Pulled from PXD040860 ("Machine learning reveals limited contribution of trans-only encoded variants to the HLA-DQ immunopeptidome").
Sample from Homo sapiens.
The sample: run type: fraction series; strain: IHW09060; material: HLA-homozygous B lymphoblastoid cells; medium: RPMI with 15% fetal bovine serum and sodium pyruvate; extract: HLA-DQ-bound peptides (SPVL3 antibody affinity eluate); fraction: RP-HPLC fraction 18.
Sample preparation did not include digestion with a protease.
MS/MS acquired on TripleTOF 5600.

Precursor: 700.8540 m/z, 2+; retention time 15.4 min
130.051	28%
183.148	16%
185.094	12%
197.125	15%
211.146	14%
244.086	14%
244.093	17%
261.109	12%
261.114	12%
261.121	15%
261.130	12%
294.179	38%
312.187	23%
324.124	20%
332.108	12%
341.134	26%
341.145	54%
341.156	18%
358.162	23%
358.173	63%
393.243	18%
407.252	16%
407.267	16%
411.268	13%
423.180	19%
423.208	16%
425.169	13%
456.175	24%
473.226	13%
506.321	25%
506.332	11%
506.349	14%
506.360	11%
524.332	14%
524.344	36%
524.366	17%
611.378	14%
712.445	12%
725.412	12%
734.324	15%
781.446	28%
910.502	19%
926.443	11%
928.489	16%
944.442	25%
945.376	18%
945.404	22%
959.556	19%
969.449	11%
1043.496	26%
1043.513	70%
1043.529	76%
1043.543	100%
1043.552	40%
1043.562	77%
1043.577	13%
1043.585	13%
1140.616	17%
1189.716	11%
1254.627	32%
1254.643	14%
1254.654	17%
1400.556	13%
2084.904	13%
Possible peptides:
- VPITISTSEDPNQ (almost certain, 99%)
Intensity explained: 33%
Bond coverage: 8 of 12
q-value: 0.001
From protein: Puromycin-sensitive aminopeptidase (NPEPPS, P55786)
Taxon: Homo sapiens
Neutral mass: 1399.693 Da
Ion assignments:
  1043.529 b10
  358.173 y3
  341.145 y3-NH3
  524.344 b5
  1254.627 b12
  130.051 y1-NH3
  781.446 b8-H2O
  456.175 y4-NH3
  910.502 b9-H2O
  393.243 b4-H2O
  244.093 y2-NH3
  928.489 b9
  261.121 y2
  197.125 b2
  611.378 b6
  411.268 b4
  332.108 internal SED
  506.332 b5-H2O